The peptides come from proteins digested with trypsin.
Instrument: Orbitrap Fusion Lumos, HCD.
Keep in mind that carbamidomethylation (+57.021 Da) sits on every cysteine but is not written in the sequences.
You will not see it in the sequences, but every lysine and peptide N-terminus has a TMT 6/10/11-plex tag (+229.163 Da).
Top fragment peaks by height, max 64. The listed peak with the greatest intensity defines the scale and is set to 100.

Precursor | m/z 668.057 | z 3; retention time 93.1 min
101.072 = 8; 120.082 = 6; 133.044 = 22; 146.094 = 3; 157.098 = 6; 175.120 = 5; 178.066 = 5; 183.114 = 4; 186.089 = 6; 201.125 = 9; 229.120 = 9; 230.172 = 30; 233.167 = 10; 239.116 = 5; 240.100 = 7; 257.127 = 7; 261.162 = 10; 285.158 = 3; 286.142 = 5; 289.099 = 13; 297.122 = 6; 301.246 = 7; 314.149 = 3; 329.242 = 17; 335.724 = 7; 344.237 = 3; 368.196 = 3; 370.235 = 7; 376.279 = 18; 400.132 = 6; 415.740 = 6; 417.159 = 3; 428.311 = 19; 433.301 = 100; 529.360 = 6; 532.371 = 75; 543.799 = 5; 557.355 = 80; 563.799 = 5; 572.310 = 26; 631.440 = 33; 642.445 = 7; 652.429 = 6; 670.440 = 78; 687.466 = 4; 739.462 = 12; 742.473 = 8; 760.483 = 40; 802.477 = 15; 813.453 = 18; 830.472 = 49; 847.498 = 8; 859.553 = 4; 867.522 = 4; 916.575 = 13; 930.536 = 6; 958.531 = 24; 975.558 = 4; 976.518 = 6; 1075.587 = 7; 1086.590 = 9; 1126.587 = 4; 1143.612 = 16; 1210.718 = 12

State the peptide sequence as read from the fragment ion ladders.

For the precursor at m/z 668.057 in charge state 3+, the neutral mass is 2001.149 Da.

y ladder, read from the C-terminal end, beginning with water plus a proton (19.018):
y1 376.279: +357.261 = K(+229.16)
y2 433.301: +57.022 = G
y3 532.371: +99.070 = V
y4 631.440: +99.069 = V
y5 760.483: +129.043 = E
y6 859.553: +99.070 = V
y7 916.575: +57.022 = G
Step from the final y ion to the whole peptide (MH+): 1085.58 = a gap, left open

With a proton (1.007) as the starting point, the b ladder from the N-terminus reads:
b1 329.242: +328.235 = V with the terminal +229.16
b2 428.311: +99.069 = V
b3 557.355: +129.044 = E
b4 670.440: +113.085 = L/I
b5 830.472: +160.032 = C(+57.02)
b6 958.531: +128.059 = Q
b7 1086.590: +128.059 = Q
b8 1143.612: +57.022 = G

With a calculated mass of 2001.133 Da, VVELCQQGVEVVGK is the matched peptide. The masses do not tell L from I, so that choice is not read from the ladders.

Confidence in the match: 99%
Annotation: imm Q at 101.072, imm C(cam) at 133.044, internal GV at 157.098, internal QG at 186.089, internal VE-28 at 201.125, internal VE at 229.120, tag ion at 230.172, internal QQ at 257.127, internal QGV at 285.158, internal GVE at 286.142, internal CQ at 289.099, a_1 at 301.246, internal QQG at 314.149, b_1 at 329.242, y_1 at 376.279, internal CQQ at 417.159, b_2 at 428.311, y_2 at 433.301, a_3 at 529.360, y_3 at 532.371, b_3 at 557.355, y_4 at 631.440, a_4 at 642.445, b_4-18 at 652.429, b_4 at 670.440, y_5-18 at 742.473, y_5 at 760.483, a_5 at 802.477, b_5 at 830.472, y_6 at 859.553, y_7 at 916.575, a_6 at 930.536, b_6 at 958.531, b_7 at 1086.590, b_8-17 at 1126.587, b_8 at 1143.612